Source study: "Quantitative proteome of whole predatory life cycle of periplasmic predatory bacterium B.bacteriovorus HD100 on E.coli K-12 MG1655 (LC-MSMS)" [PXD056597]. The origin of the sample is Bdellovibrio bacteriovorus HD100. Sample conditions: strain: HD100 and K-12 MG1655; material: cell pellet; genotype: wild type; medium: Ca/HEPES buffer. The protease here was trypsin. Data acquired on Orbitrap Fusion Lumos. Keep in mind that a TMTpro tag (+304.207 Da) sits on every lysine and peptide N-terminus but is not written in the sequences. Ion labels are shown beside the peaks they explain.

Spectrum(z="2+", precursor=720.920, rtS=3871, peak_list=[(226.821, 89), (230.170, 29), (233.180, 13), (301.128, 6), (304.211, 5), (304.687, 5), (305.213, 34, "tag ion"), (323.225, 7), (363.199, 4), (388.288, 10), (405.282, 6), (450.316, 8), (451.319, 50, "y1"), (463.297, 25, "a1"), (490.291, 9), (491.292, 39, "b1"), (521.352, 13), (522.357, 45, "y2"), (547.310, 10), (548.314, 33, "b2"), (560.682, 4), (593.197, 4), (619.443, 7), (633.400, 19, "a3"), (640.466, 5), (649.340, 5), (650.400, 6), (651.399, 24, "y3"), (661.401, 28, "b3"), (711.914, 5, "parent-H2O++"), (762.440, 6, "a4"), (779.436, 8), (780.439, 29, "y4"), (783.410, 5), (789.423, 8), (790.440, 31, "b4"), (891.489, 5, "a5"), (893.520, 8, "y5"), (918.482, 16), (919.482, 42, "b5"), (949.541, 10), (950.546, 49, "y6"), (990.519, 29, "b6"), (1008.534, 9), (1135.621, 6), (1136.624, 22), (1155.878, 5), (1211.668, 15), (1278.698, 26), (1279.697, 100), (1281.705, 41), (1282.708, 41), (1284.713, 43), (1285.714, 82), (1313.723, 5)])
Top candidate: WGIEEAK
ID confidence: 99%
Calculated mass: 1439.8270 Da
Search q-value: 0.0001
Protein: site-specific DNA-methyltransferase (adenine-specific) (hsdM, Q6MH61)
Position in protein: 295-301